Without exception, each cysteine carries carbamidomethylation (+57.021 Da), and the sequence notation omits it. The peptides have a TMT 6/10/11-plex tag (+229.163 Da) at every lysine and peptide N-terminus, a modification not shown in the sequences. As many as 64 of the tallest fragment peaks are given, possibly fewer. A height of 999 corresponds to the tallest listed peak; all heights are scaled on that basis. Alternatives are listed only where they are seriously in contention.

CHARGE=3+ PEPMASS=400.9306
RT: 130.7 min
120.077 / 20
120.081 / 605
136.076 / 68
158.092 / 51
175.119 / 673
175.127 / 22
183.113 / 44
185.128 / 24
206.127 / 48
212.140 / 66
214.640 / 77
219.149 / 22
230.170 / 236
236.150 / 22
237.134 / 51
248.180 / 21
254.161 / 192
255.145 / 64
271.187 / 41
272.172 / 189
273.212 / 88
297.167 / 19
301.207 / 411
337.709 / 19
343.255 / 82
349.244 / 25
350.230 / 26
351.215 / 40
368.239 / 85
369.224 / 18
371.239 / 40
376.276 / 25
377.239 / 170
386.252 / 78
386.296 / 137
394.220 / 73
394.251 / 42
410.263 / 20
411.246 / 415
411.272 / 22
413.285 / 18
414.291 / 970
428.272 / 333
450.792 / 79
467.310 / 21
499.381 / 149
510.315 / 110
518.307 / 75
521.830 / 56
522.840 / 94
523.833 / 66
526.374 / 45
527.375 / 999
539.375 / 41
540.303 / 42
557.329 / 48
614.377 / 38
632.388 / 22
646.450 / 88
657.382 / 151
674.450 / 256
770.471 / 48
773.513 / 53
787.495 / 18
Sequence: ALLFVPRR
Match confidence: moderate
Next best: AILFVPRR (very low)
These differ only by I and L, which have the same mass.
Precursor neutral mass: 1199.770 Da
Annotated peaks under the best match: {"527.375": "b3", "414.291": "b2", "175.119": "y1", "120.081": "imm. F", "411.246": "y3-NH3", "301.207": "b1", "428.272": "y3", "674.450": "b4", "230.170": "cleaved tag", "254.161": "internal-PR", "657.382": "y5-NH3", "499.381": "a3", "386.296": "a2", "510.315": "y4-NH3", "273.212": "a1", "646.450": "a4", "450.792": "y7²⁺", "214.640": "y3²⁺", "773.513": "b5", "158.092": "y1-NH3", "770.471": "y6-NH3", "206.127": "y3-NH3²⁺", "394.251": "y6²⁺", "410.263": "y3-H2O", "337.709": "y5²⁺", "787.495": "y6"}

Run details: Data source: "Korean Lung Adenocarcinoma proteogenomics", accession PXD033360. Sampled organism(s): Homo sapiens. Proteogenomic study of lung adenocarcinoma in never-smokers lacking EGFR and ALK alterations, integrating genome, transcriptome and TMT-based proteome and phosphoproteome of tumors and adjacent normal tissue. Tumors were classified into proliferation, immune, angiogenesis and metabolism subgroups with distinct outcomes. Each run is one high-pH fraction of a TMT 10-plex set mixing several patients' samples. Experimental condition: material: lung tissue; clinical group: never-smoker lung adenocarcinoma without EGFR or ALK alteration; extract: tryptic peptides, high-pH reversed-phase fraction, global proteome; fraction: 8. For digestion, trypsin was used. Acquisition: HCD on Q Exactive.